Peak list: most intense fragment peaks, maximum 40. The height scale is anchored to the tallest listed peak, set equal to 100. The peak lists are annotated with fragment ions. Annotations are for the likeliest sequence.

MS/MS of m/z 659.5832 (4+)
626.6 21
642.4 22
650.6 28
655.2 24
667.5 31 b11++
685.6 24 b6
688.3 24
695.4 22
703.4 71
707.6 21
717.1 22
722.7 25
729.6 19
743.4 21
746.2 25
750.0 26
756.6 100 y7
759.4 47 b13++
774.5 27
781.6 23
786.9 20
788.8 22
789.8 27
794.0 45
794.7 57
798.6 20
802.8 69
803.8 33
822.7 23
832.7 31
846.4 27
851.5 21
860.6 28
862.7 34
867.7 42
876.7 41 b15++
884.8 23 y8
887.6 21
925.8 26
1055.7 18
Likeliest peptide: GRNLEDSREFEALSFQPSQPLSK [highly likely, 90%]
Mods: none; Molecular formula: C114H179N33O39; Theoretical neutral mass: 2634.3038 Da; Error: -0.0 ppm; Explained intensity: 21%; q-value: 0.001; From protein: Tuberin isoform X1 (TSC2, A0ABM5EZ67); Position in protein: 1353-1375

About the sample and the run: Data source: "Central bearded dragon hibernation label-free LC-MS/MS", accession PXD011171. Derived from Pogona vitticeps. The sample was digested using trypsin. Spectra were acquired on Orbitrap Fusion Lumos. Low-resolution MS/MS; allow 0.5 m/z on fragment masses.